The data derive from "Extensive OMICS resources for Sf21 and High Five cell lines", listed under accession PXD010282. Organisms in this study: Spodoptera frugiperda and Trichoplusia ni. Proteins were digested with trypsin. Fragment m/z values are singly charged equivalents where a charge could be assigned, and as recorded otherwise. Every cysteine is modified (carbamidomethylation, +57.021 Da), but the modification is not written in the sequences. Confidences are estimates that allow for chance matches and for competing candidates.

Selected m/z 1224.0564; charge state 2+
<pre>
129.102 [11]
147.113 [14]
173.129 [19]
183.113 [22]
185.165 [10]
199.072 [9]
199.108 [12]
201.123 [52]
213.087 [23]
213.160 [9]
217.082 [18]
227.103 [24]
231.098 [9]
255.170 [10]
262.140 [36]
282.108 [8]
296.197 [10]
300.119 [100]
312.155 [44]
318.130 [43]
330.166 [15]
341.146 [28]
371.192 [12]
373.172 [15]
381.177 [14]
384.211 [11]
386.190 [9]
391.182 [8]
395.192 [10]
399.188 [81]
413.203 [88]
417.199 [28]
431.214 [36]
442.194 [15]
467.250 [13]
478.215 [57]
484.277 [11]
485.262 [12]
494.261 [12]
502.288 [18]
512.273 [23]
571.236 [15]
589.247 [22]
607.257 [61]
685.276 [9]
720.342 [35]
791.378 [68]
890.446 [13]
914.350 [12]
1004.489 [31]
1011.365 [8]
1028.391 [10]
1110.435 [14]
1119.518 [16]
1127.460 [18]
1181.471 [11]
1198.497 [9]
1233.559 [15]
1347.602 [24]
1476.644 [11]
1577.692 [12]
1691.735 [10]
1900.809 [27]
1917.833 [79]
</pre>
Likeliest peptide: ISETVPENTENNDNVAIESEDK
How sure: very strong, 99%
Mods: none; Chemical formula: C99H159N27O45; Explained intensity: 78%; Source protein: Uncharacterized protein LOC118280206 (LOC118280206, A0A9R0E4D1); Residues: 521-542; Organism: Spodoptera frugiperda; Precursor neutral mass: 2446.098 Da; Termini: one end was not made by the enzyme; Residues whose order the peaks leave open: I1-S2, P6-E7
Assignments: y(1)-H2O+ 129.10; y(1)+ 147.11; a(2)+ 173.13; b(2)-H2O+ 183.11; internal SE-H2O 199.07; internal PE-CO 199.11; b(2)+ 201.12; internal ET-H2O 213.09; internal SE 217.08; internal PE 227.10; internal ET 231.10; y(2)+ 262.14; internal SET-H2O 300.12; b(3)-H2O+ 312.16; internal SET 318.13; b(3)+ 330.17; internal PEN 341.15; y(3)-H2O+ 373.17; y(3)+ 391.18; b(4)-H2O+ 413.20; internal SETV 417.20; b(4)+ 431.21; internal PENT 442.19; y(4)+ 478.22; b(5)-H2O+ 512.27; internal PENTE 571.24; y(5)-H2O+ 589.25; y(5)+ 607.26; internal PENTEN 685.28; y(6)+ 720.34; y(7)+ 791.38; y(8)+ 890.45; y(9)+ 1004.49; y(10)+ 1119.52; y(11)+ 1233.56; y(12)+ 1347.60; y(13)+ 1476.64; y(14)+ 1577.69; y(15)+ 1691.74; y(17)-NH3+ 1900.81; y(17)+ 1917.83